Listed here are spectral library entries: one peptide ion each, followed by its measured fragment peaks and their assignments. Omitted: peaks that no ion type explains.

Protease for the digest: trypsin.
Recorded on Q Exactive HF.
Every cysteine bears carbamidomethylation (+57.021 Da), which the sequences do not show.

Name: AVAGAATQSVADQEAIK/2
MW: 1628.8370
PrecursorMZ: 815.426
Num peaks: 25
129.102 56 y1-H2O+
130.086 13 y1-NH3+
143.118 52 a2+
147.113 51 y1+
171.112 49 b2+
200.103 35 int. AGA
228.134 73 int. VAG
242.151 13 b3+
271.141 59 int. AGAA
299.171 31 b4+
342.213 35 a5+
370.207 35 b5+
588.335 100 y5+
703.354 10 y6+
721.368 9 y15-H2O++
774.396 67 y7+
873.466 31 y8+
942.473 10 y9-H2O+
960.500 94 y9+
1071.539 32 y10-NH3+
1088.545 34 y10+
1189.595 67 y11+
1260.646 61 y12+
1331.677 14 y13+
1388.680 12 y14+
Probability correct: 99%